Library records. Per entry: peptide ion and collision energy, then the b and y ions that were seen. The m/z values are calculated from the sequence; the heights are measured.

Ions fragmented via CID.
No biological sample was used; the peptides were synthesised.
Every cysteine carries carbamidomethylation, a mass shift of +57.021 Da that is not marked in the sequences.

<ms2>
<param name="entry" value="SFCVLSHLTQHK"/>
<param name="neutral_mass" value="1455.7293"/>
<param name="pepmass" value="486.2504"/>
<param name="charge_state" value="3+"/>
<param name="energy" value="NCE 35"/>
<moz>147.113 235.108 257.143 284.172 313.685 382.214 395.138 412.230 416.195 425.730 494.207 513.278 531.806 587.290 607.291 611.822 626.362 655.819 685.356 694.323 763.421 831.382 850.453 944.466 963.537 1045.514 1173.572 1310.631</moz>
<intensity>6 122 2 16 4 26 49 9 17 45 6 16 179 6 31 1000 17 24 36 6 5 6 6 1 4 1 1 1</intensity>
<ann>"y1" "b2" "y4++" "y2" "y5++" "y6++" "b3" "y3" "b7++" "y7++" "b4" "y4" "y9++" "b10++" "b5" "y10++" "y5" "b11++" "y11++" "b6" "y6" "b7" "y7" "b8" "y8" "b9" "b10" "b11"</ann>
</ms2>

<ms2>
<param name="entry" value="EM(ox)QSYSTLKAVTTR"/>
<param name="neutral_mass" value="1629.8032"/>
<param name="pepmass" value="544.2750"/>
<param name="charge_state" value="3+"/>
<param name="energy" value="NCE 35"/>
<moz>175.119 189.111 274.164 276.167 277.085 338.211 377.214 394.753 405.144 445.277 476.283 488.793 492.176 547.320 570.325 578.271 613.841 655.239 675.415 677.870 678.329 728.853 742.271 751.388 788.499 843.319 889.547 956.403 1139.642 1226.674</moz>
<intensity>15 3 18 41 28 95 199 22 5 158 118 653 17 52 726 4 873 14 17 1000 1000 9 13 12 6 6 2 9 12 1</intensity>
<ann>"y1" "y3++" "y5++" "y2" "b2" "y6++" "y3" "y7++" "b3" "y8++" "y4" "y9++" "b4" "y5" "y10++" "b10++" "y11++" "b5" "y6" "y12++" "b12++" "b13++" "b6" "y13++" "y7" "b7" "y8" "b8" "y10" "y11"</ann>
</ms2>

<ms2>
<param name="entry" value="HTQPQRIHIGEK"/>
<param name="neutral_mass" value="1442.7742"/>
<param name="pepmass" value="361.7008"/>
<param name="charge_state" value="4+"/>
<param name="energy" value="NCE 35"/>
<moz>120.061 138.581 147.113 167.092 184.090 195.111 223.634 232.616 239.114 250.133 276.155 292.164 327.526 333.177 333.514 348.706 359.877 367.172 371.209 374.696 390.216 431.238 433.230 436.246 446.261 464.225 490.785 499.768 539.312 556.310 583.320 584.820 592.284 649.342 696.404 748.385 852.505 861.469 998.528</moz>
<intensity>6 11 141 2 5 44 348 14 71 10 22 35 188 995 995 312 2 24 24 68 110 125 1000 164 309 20 779 718 465 29 11 38 2 2 5 2 1 13 1</intensity>
<ann>"b2++" "y2++" "y1" "y3++" "b3++" "y5+++" "y4++" "b4++" "b2" "b6+++" "y2" "y5++" "y8+++" "y3" "b8+++" "y6++" "y9+++" "b3" "b9+++" "b6++" "b10+++" "b7++" "b11+++" "y11+++" "y4" "b4" "y8++" "b8++" "y9++" "b9++" "y5" "b10++" "b5" "b11++" "y6" "b6" "y7" "b7" "b8"</ann>
</ms2>

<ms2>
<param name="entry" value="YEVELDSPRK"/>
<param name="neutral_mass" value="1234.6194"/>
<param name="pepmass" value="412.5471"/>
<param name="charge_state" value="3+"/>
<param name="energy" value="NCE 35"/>
<moz>147.113 152.111 244.153 293.113 301.666 303.214 358.208 392.182 400.267 422.730 472.264 487.299 521.224 536.785 545.264 602.326 634.308 715.410 749.335 836.367 844.452</moz>
<intensity>13 1 121 167 6 2 70 13 17 37 1000 33 12 154 3 17 3 19 21 1 2</intensity>
<ann>"y1" "y2++" "y4++" "b2" "y5++" "y2" "y6++" "b3" "y3" "y7++" "y8++" "y4" "b4" "y9++" "b9++" "y5" "b5" "y6" "b6" "b7" "y7"</ann>
</ms2>

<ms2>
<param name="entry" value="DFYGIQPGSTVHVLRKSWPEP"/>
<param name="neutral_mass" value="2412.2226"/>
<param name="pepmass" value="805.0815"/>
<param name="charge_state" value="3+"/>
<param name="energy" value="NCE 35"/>
<moz>245.113 263.103 342.166 372.190 426.166 450.240 483.187 506.782 528.245 556.317 596.271 615.277 624.846 674.380 701.344 724.330 743.372 768.420 796.931 821.383 845.457 878.404 899.473 909.487 943.500 966.029 994.539 1012.557 1036.539 1066.484 1076.071 1085.066 1111.626 1149.587 1149.605 1165.552 1248.685 1302.611 1347.753 1401.680 1448.801 1514.764</moz>
<intensity>2 17 14 1 30 2 111 5 7 7 117 8 9 12 10 82 12 35 71 3 1000 4 7 542 5 141 484 6 15 4 188 7 5 35 35 3 2 1 1 1 1 1</intensity>
<ann>"y2" "b2" "y3" "y6++" "b3" "y7++" "b4" "y8++" "y4" "y9++" "b5" "y5" "y10++" "y11++" "b13++" "b6" "y6" "y13++" "y14++" "b7" "y15++" "b8" "y7" "y16++" "b17++" "y17++" "y18++" "y8" "b18++" "b10" "y19++" "b19++" "y9" "b20++" "y20++" "b11" "y10" "b12" "y11" "b13" "y12" "b14"</ann>
</ms2>

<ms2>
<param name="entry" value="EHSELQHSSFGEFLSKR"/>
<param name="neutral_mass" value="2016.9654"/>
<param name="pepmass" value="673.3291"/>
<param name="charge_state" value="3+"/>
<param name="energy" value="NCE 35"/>
<moz>252.169 267.109 303.214 325.703 354.141 390.224 390.246 418.735 431.196 474.712 483.183 492.269 503.330 518.228 535.785 579.301 591.762 596.267 620.273 647.831 650.398 684.794 711.860 724.326 758.329 768.402 779.441 814.871 832.923 836.462 858.387 861.385 876.439 922.434 983.531 1035.449 1070.563 1157.595 1182.517</moz>
<intensity>5 84 16 44 12 75 75 41 18 61 35 62 87 45 23 184 132 39 95 180 185 25 110 18 55 233 76 116 246 109 40 2 1000 17 64 142 49 31 13</intensity>
<ann>"y4++" "b2" "y2" "y5++" "b3" "y6++" "y3" "y7++" "b7++" "b8++" "b4" "y8++" "y4" "b9++" "y9++" "y10++" "b10++" "b5" "b11++" "y11++" "y5" "b12++" "y12++" "b6" "b13++" "y13++" "y6" "b14++" "y14++" "y7" "b15++" "b7" "y15++" "b16++" "y8" "b9" "y9" "y10" "b10"</ann>
</ms2>

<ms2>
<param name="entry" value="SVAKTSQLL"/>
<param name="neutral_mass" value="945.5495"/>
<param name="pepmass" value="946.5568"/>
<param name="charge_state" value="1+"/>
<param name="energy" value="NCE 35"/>
<moz>373.245 386.240 460.277 487.287 561.324 574.320 689.419 702.378 760.456 815.462 859.525</moz>
<intensity>4 69 4 151 16 91 223 309 325 1000 5</intensity>
<ann>"y3" "b4" "y4" "b5" "y5" "b6" "y6" "b7" "y7" "b8" "y8"</ann>
</ms2>

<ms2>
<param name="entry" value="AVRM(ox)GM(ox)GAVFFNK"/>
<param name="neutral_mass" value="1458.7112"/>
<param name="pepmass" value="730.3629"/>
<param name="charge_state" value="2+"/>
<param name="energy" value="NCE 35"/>
<moz>261.156 327.214 363.203 368.167 408.224 453.220 465.231 474.249 493.742 526.754 531.271 555.293 567.260 600.289 645.310 654.361 657.310 678.306 725.398 735.328 782.420 806.365 905.433 929.455 986.476 1052.502 1133.512 1199.570 1289.613 1313.613</moz>
<intensity>93 61 27 28 177 67 24 84 19 78 44 393 37 116 163 163 266 81 7 17 54 88 1000 22 33 279 21 425 4 107</intensity>
<ann>"y2" "b3" "y6++" "b7++" "y3" "b9++" "y8++" "b4" "y9++" "b10++" "b5" "y4" "y10++" "b11++" "y11++" "y5" "b12++" "b6" "y6" "b7" "y7" "b8" "b9" "y8" "y9" "b10" "y10" "b11" "y11" "b12"</ann>
</ms2>

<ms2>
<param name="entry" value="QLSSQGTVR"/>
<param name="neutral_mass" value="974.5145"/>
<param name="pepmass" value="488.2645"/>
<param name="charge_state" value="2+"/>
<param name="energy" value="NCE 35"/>
<moz>175.119 242.150 274.187 280.661 324.177 329.182 367.693 375.235 416.214 424.235 432.257 544.273 560.315 601.294 647.347 702.342 734.379 801.410 847.463</moz>
<intensity>118 161 257 21 62 35 202 108 52 27 1000 30 214 12 159 6 509 25 15</intensity>
<ann>"y1" "b2" "y2" "y5++" "y6++" "b3" "y7++" "y3" "b4" "y8++" "y4" "b5" "y5" "b6" "y6" "b7" "y7" "b8" "y8"</ann>
</ms2>

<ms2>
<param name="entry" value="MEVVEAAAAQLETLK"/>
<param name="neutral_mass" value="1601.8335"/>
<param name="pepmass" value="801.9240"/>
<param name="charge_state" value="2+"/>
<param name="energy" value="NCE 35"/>
<moz>260.197 261.090 360.159 361.245 437.256 459.227 490.287 508.293 588.270 603.371 622.348 659.307 730.344 731.430 801.381 872.418 873.504 944.541 1000.477 1015.578 1113.561 1144.621 1242.604 1243.689 1342.758 1343.651 1456.735 1471.800</moz>
<intensity>34 110 204 354 46 96 492 350 165 356 36 268 469 704 1 423 1000 668 159 398 470 382 456 439 49 104 90 4</intensity>
<ann>"y2" "b2" "b3" "y3" "y8++" "b4" "y4" "y10++" "b5" "y5" "y12++" "b6" "b7" "y6" "b8" "b9" "y8" "y9" "b10" "y10" "b11" "y11" "b12" "y12" "y13" "b13" "b14" "y14"</ann>
</ms2>

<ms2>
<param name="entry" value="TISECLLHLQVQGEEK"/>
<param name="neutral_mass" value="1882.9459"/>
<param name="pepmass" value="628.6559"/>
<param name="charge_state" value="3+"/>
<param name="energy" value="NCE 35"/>
<moz>215.139 276.155 295.643 302.171 345.177 405.198 409.206 431.214 462.219 465.748 477.739 534.278 534.281 590.278 590.820 591.244 598.311 647.362 647.845 689.346 704.328 711.874 727.377 740.385 791.898 804.906 817.405 817.412 835.414 869.427 891.956 930.489 954.471 1067.548 1067.555 1180.632 1195.614 1293.716 1294.682 1422.741</moz>
<intensity>36 3 1 4 2 1 1 3 4 4 2 25 25 14 14 10 13 8 8 10 1 3 40 3 34 4 7 7 1000 3 2 2 3 1 1 1 1 1 1 1</intensity>
<ann>"b2" "y2" "y5++" "b3" "y6++" "y3" "y7++" "b4" "y4" "y8++" "b8++" "y9++" "b9++" "y5" "y10++" "b5" "b10++" "y11++" "b11++" "y6" "b6" "b12++" "y12++" "b13++" "y13++" "b14++" "y7" "b7" "y14++" "b15++" "y15++" "y8" "b8" "y9" "b9" "y10" "b10" "y11" "b11" "b12"</ann>
</ms2>

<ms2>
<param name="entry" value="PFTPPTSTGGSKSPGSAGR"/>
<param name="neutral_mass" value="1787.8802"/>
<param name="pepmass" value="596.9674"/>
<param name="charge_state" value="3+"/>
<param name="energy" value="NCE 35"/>
<moz>175.119 224.119 232.140 245.128 272.646 303.178 316.162 346.176 380.209 390.210 423.725 443.229 447.231 452.236 480.746 531.270 540.282 544.284 574.786 579.793 623.309 625.310 631.316 641.329 673.837 700.346 722.363 728.361 743.862 759.411 772.887 807.892 829.409 846.421 846.443 886.430 903.464 943.452 960.486 1030.484 1061.533 1148.565 1158.579 1245.611 1249.613 1346.666</moz>
<intensity>1 1 1 116 9 5 16 134 2 2 2 3 9 6 7 13 10 52 6 20 6 20 36 2 174 3 1000 4 1 4 931 3 3 106 106 1 2 1 3 4 2 1 2 1 1 3</intensity>
<ann>"y1" "y5++" "y2" "b2" "y6++" "y3" "y7++" "b3" "y8++" "y4" "y9++" "b4" "y5" "y10++" "y11++" "y12++" "b5" "y6" "y13++" "b12++" "b13++" "y14++" "y7" "b6" "y15++" "b15++" "y16++" "b7" "b16++" "y8" "y17++" "b18++" "b8" "y18++" "y9" "b9" "y10" "b10" "y11" "b11" "y12" "y13" "b12" "b13" "y14" "y15"</ann>
</ms2>

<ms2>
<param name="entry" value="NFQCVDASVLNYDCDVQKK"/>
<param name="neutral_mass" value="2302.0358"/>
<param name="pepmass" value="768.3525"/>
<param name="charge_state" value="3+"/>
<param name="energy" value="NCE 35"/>
<moz>262.119 275.208 309.184 389.200 390.177 403.266 502.335 528.245 550.208 585.266 617.362 641.808 649.276 691.343 734.859 770.377 777.392 827.891 835.340 877.425 892.419 922.372 957.440 1021.441 1021.470 1055.483 1078.972 1095.004 1134.525 1169.526 1248.568 1282.610 1539.747</moz>
<intensity>50 1 1 20 69 3 9 6 36 25 8 32 27 22 50 1 20 376 3 366 12 7 979 1000 1000 6 7 11 3 10 1 6 3</intensity>
<ann>"b2" "y2" "y5++" "y6++" "b3" "y3" "y4" "y8++" "b4" "y9++" "y5" "y10++" "b5" "y11++" "y12++" "y13++" "y6" "y14++" "b7" "y15++" "y7" "b8" "y16++" "b9" "y17++" "y8" "b18++" "y18++" "b10" "y9" "b11" "y10" "y13"</ann>
</ms2>